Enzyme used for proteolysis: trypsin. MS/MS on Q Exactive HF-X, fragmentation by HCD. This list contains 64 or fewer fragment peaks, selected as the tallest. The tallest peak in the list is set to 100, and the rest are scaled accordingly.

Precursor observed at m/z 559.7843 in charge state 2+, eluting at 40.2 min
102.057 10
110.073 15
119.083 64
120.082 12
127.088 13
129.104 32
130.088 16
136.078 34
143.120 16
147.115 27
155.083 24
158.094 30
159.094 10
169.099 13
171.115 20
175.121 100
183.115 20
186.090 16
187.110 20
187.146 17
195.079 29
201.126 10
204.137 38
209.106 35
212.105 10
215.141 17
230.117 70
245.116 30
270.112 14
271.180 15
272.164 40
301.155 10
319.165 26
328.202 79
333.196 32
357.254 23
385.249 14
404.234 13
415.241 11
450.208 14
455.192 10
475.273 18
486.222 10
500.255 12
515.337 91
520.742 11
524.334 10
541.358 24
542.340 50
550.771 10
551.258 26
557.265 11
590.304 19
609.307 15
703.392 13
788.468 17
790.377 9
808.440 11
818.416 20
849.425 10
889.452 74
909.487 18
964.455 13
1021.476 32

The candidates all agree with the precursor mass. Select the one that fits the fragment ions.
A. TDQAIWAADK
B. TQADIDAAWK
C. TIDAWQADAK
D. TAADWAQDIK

B

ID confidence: very strong
Peak assignments: 129.104 -> y(1)-H2O, 130.088 -> y(1)-NH3, 147.115 -> y(1), 159.094 -> imm(W), 212.105 -> b(2)-H2O, 230.117 -> b(2), 301.155 -> b(3), 333.196 -> y(2), 404.234 -> y(3), 475.273 -> y(4), 500.255 -> y(9)-H2O++, 590.304 -> y(5), 703.392 -> y(6), 818.416 -> y(7), 889.452 -> y(8)